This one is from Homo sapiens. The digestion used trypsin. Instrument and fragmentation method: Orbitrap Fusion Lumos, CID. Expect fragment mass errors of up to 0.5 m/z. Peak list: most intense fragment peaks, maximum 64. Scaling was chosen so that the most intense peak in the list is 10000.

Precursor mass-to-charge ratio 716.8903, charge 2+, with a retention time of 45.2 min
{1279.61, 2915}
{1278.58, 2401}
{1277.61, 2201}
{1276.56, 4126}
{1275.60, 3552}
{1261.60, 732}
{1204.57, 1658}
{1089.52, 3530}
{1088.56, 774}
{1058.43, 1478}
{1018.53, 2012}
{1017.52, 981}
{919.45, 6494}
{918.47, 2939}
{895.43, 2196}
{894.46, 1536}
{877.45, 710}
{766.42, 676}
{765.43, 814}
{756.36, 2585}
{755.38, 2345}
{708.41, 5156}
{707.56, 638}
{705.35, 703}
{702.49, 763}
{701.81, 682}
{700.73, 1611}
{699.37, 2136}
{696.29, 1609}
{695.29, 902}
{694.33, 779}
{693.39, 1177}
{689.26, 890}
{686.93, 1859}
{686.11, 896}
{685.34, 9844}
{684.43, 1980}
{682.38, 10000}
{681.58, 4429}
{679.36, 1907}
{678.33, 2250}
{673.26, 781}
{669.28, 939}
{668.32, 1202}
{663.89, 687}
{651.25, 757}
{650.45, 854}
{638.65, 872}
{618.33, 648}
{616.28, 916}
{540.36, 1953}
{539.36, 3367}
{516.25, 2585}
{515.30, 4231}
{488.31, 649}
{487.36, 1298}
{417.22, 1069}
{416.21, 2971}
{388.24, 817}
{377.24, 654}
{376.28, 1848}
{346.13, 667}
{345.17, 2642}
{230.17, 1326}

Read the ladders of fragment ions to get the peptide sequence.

The precursor m/z of 716.8903 at charge 2+ translates to a neutral mass of 1431.766 Da.

Stepping through the y ions from the C-terminus, beginning from water plus a proton (19.018):
y1 376.28: +357.26 = K(+229.16)
y2 539.36: +163.08 = Y
y3 668.32: +128.96 = E
y4 755.38: +87.06 = S
y5 918.47: +163.09 = Y
y6 1017.52: +99.05 = V
y7 1088.56: +71.04 = A
The gap from the last y ion to the whole peptide (MH+) is 344.21, which corresponds to D with the terminal +229.16

b ladder as read from the N-terminus, with a proton (1.007) as the base:
b1 345.17: +344.16 = D with the terminal +229.16
b2 416.21: +71.04 = A
b3 515.30: +99.09 = V
b4 678.33: +163.03 = Y
b5 765.43: +87.10 = S
b6 894.46: +129.03 = E
From the last b ion up to MH+ less water: 520.30 = tentatively K(+229.16) + Y, order unknown

The match is [TMT6plex]-DAVYSEYK[TMT6plex] (calculated mass 1431.765 Da).

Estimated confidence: 99%
Explained peaks:
ion	m/z
y1 +K[TMT6plex]	376.28
y2 +Y	539.36
y3 +E	668.32
y4 +S	755.38
y5 +Y	918.47
y6 +V	1017.52
y7 +A	1088.56
b1 +[TMT6plex]-D	345.17
b2 +A	416.21
b3 +V	515.30
b4 +Y	678.33
b5 +S	765.43
b6 +E	894.46
b6-NH3	877.45
a2	388.24
a3	487.36
y1 13C	377.24
b2 13C	417.22